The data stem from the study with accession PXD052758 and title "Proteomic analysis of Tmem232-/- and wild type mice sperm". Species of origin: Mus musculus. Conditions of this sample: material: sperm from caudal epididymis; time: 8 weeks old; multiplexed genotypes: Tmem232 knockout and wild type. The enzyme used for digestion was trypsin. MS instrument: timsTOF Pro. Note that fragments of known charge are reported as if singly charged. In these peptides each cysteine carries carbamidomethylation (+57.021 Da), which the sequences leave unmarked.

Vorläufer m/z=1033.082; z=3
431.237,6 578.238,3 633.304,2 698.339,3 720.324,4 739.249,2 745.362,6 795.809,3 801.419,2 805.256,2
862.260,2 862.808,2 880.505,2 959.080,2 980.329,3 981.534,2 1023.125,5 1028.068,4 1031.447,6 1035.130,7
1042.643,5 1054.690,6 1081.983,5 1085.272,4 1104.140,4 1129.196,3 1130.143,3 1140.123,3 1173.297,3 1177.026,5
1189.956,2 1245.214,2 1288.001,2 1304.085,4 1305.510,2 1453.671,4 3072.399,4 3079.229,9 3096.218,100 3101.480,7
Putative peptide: (pyro)-QCGEDDYSSWDLTDLQGDHCIMGQQR (60%); else NSCGDGFCSRPNMCTCSSGQISPTCGAK as its M+1 isotope (15%)
More than one sequence is compatible with the scan.
Neutral mass: 3096.224 Da
Peaks accounted for under the best match: 431.237 [y3], 1305.510 [b22++]